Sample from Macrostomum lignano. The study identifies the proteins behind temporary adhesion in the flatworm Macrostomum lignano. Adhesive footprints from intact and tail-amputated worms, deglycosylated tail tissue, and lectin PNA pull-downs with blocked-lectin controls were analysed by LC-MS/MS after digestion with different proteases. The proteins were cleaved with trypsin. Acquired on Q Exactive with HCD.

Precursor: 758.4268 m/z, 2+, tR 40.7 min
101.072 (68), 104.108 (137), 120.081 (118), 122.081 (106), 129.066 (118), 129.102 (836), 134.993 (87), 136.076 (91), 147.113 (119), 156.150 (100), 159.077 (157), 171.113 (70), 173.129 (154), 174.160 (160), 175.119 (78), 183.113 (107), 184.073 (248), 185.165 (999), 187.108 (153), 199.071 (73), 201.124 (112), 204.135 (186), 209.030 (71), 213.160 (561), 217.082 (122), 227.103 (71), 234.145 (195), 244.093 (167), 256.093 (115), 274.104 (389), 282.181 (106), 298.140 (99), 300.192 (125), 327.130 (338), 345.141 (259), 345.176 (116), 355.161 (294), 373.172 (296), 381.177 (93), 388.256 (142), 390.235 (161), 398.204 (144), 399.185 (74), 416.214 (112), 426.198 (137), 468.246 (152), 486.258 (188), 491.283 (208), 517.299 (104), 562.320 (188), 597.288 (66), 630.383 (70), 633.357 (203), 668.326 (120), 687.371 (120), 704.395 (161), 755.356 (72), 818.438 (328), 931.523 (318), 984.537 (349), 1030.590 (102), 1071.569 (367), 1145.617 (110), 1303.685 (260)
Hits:
#1 IVSADVLNAAATGVSK - very high
Mods: none; Calculated monoisotopic mass: 1514.8304 Da; Mass error: +5.7 ppm; Share of listed intensity explained: 53%; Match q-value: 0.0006; Neutral mass: 1514.839 Da; Stretches of unproven order: I1-V2, G13-V14
Annotated peaks:
y1 147.113
y2 234.145
y4 390.235
y5 491.283
y6 562.320
y7 633.357
y8 704.395
y9 818.438
y10 931.523
y11 1030.590
y12 1145.617
y14 1303.685
b2 213.160
b3 300.192
b5 486.258
y1-H2O 129.102
y8-NH3 687.371
b3-H2O 282.181
b5-H2O 468.246
a2 185.165
internal SAD-H2O 256.093
internal SAD 274.104
internal TGVS 345.176
internal VSAD 373.172